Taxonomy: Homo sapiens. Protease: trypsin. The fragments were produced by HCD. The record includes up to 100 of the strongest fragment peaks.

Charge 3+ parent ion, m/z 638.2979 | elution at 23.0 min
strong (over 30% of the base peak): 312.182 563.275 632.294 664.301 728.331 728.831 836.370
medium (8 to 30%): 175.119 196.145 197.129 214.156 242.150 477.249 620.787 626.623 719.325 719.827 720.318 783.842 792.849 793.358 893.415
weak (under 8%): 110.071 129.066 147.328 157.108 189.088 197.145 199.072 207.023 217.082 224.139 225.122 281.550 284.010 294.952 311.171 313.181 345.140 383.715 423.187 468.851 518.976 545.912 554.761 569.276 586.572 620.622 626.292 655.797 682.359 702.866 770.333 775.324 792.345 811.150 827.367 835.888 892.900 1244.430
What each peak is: 175.12 y1+, 312.18 y2+, 569.28 y4+, 682.36 y5+, 477.25 y7++, 563.28 y9++, 620.79 y10++, 664.30 y11++, 728.33 y12++, 792.85 y13++, 836.37 y14++, 892.90 y15++, 242.15 b2+, 157.11 y1-H2O+, 554.76 y9-NH3++, 655.80 y11-NH3++, 719.33 y12-H2O++, 719.83 y12-NH3++, 783.84 y13-H2O++, 224.14 b2-H2O+, 225.12 b2-NH3+, 311.17 b3-H2O+, 770.33 b7-H2O+, 792.35 b14-H2O++, 214.16 a2+, 632.29 precursor-H2O+++, 189.09 int(SQ(deam)-CO), 199.07 int(SQ(deam)-H2O), 217.08 int(SQ(deam)), 345.14 int(SQ(deam)Q), 110.07 imm H, 728.83 y12++ 13C
Peptide call: QLSQ(deam)QSDGDRDLQEHR
ID confidence: 0.70
Close rivals: QLSQQ(deam)SDGDRDLQEHR (confidence 0.30)
Taxon: Homo sapiens; Measured neutral mass: 1911.872 Da